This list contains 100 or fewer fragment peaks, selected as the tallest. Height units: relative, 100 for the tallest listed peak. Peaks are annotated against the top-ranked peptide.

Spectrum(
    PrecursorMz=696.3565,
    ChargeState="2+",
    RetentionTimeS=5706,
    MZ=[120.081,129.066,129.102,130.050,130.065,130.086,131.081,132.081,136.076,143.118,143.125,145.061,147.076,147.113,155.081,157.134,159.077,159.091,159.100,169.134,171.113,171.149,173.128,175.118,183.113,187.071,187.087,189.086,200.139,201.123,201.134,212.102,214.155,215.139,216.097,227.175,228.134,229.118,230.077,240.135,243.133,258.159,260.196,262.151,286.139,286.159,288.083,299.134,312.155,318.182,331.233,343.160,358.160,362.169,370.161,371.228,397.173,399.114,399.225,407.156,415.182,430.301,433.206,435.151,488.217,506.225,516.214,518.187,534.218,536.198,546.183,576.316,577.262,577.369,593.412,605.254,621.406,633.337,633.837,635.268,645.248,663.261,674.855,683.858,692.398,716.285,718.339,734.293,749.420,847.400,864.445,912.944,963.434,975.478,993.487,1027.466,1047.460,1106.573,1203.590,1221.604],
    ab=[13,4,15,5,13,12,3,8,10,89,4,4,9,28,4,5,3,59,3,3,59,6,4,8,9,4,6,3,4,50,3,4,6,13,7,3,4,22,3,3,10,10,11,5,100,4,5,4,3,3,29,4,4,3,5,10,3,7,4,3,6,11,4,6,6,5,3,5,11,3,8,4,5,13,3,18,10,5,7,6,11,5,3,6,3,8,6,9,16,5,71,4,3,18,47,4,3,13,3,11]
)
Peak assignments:
120.081 → immonium F
129.102 → y1-H2O
130.086 → y1-NH3
143.118 → a2
147.113 → y1
171.113 → b2
201.123 → internal-LD-CO
215.139 → internal-LE-CO
229.118 → internal-LD
243.133 → internal-LE
260.196 → y2
286.139 → b3
288.083 → internal-N(+0.98)GD
318.182 → internal-FVA
331.233 → y3
358.160 → internal-DLE
362.169 → internal-DFV
371.228 → a4
399.225 → b4
415.182 → internal-LEN(+0.98)G
430.301 → y4
433.206 → internal-DFVA
435.151 → internal-N(+0.98)GDF
577.369 → y5
692.398 → y6
749.420 → y7
864.445 → y8
975.478 → y9-H2O
993.487 → y9
1106.573 → y10
1203.590 → y11-H2O
1221.604 → y11
Hits: {"GLDLEN(+0.98)GDFVAIK": 0.99}
Modified residues: deamidation on N6
Explained intensity: 62%
Cleavages seen: 11 of 12
Order taken from the database: G1-L2

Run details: The specimen is from Marchantia polymorpha. The enzyme used for digestion was trypsin. Run on Orbitrap Exploris 480, fragmented with HCD.